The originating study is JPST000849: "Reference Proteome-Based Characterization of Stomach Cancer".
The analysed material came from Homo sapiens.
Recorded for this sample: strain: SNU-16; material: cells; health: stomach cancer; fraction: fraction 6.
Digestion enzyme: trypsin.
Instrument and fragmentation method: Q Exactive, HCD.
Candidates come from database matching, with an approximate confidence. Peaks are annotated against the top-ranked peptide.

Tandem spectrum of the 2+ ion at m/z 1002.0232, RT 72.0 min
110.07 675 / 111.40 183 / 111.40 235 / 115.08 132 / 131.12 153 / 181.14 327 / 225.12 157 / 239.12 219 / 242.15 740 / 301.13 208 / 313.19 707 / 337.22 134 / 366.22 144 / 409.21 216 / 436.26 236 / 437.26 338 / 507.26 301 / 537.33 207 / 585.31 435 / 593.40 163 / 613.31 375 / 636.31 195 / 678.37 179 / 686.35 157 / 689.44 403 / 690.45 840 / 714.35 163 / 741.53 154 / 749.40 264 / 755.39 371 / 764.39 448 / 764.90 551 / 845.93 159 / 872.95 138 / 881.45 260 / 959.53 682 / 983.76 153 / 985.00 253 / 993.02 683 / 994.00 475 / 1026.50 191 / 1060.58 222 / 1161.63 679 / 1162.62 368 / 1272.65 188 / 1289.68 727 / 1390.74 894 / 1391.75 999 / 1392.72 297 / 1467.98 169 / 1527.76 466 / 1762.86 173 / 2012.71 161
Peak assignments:
y1 +R(+6): 181.14
y3 +YY: 507.26
y4 +E: 636.31
y5 +I: 749.40
y7 +PL: 959.53
y8 +T: 1060.58
y9 +T: 1161.63
y10 +Q: 1289.68
y11 +T: 1390.74
y12^2+ +H: 764.39
y13^2+ +Y: 845.93
y14^2+ +A: 881.45
b2 +LQ: 242.15
b3 +A: 313.19
b5 +YH: 613.31
b6 +T: 714.35
y10-NH3: 1272.65
y12-H2O^2+: 755.39
y14-NH3^2+: 872.95
b2-NH3: 225.12
b9-H2O: 1026.50
a5: 585.31
precursor-H2O^2+: 993.02
int HT: 239.12
int YH: 301.13
imm H: 110.07
y12^2+ 13C: 764.90
y11 13C: 1391.75
Likeliest peptide: LQAYHTQTTPLIEYYR(+6) 0.99
Theoretical neutral mass: 2002.0256 Da; Mass error: +3.1 ppm; Share of listed intensity explained: 65%; Bonds covered: 12 of 15; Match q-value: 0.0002; From protein: Adenylate kinase 2, mitochondrial (AK2, P54819); Species: Homo sapiens; Neutral mass: 2002.032 Da; Order not fixed by the main ion series: L1-Q2, P10-L11